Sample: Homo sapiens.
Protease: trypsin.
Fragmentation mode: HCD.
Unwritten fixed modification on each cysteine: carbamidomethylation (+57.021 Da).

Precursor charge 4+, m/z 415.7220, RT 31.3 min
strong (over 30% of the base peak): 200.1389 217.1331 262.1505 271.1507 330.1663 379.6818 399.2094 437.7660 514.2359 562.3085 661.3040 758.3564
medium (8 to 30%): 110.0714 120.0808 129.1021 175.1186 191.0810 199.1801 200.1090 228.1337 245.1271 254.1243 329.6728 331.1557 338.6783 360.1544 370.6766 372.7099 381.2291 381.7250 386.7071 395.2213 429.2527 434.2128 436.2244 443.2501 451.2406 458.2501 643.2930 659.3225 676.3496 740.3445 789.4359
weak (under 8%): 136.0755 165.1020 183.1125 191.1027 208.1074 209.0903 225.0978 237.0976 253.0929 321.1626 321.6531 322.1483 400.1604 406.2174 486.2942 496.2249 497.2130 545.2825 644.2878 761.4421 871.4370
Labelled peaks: {"imm. H": 110.0714, "imm. F": 120.0808, "imm. Y": 136.0755, "y1": 175.1186, "y3-H2O++": 191.1027, "y3++": 200.1090, "internal NI-CO": 200.1389, "internal HS": 225.0978, "internal NI": 228.1337, "y2-NH3": 245.1271, "internal DH": 253.0929, "b2-NH3": 254.1243, "y2": 262.1505, "b2": 271.1507, "y5-H2O++": 322.1483, "b5-H2O++": 329.6728, "b5-NH3++": 330.1663, "y5++": 331.1557, "b5++": 338.6783, "internal PFD": 360.1544, "y6-H2O++": 370.6766, "y6++": 379.6818, "b6-NH3++": 386.7071, "b6++": 395.2213, "y3": 399.2094, "internal FDH": 400.1604, "a3": 406.2174, "b3": 434.2128, "y7++": 436.2244, "b7-NH3++": 443.2501, "y4-H2O": 496.2249, "y4-NH3": 497.2130, "y4": 514.2359, "b4-NH3": 545.2825, "b4": 562.3085, "y5-H2O": 643.2930, "b5-NH3": 659.3225, "y5": 661.3040, "b5": 676.3496, "y6-H2O": 740.3445, "y6": 758.3564, "a6": 761.4421, "b6": 789.4359, "y7": 871.4370}
Best match: NRYKNILPFDHSR (99%)
Modifications: none | Chemical formula: C74H114N24O20 | Monoisotopic mass: 1658.8641 Da | Share of listed intensity explained: 75% | Bond coverage: 11 of 12 | Organism: Homo sapiens | Precursor neutral mass: 1658.859 Da